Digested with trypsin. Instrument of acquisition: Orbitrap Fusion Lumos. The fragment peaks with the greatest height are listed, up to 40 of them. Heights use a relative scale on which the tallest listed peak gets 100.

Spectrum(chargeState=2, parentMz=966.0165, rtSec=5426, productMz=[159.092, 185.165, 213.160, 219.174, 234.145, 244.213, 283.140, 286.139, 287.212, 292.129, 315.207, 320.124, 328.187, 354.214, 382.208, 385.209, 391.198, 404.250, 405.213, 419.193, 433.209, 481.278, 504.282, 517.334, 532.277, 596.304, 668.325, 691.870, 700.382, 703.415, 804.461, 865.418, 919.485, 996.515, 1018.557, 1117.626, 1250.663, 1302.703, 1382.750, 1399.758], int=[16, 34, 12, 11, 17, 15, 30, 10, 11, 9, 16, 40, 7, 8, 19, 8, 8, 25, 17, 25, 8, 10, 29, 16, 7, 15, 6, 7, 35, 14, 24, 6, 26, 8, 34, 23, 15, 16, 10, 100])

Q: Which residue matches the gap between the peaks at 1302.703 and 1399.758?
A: A difference of 97.055 is observed; it matches proline (P), residue mass 97.053.

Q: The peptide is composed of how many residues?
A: Residues: 18.

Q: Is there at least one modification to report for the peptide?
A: Yes, record deamidation on N3.

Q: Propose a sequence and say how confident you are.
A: VLN(+0.98)GFPGQVVDTWLGLSK
Match probability: 99%

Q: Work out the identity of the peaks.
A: W immonium = 159.092, a2 = 185.165, b2 = 213.160, y2 = 234.145, int PGQ = 283.140, int LN(+0.98)G = 286.139, int N(+0.98)GF = 320.124, b3 = 328.187, int PGQV = 382.208, b4 = 385.209, y4 = 404.250, int LN(+0.98)GF = 433.209, int PGQVV = 481.278, a5 = 504.282, y5 = 517.334, b5 = 532.277, int PGQVVD = 596.304, y13-NH3²⁺ = 691.870, y13²⁺ = 700.382, y6 = 703.415, y7 = 804.461, y8 = 919.485, y9 = 1018.557, y10 = 1117.626, y12 = 1302.703, y13 = 1399.758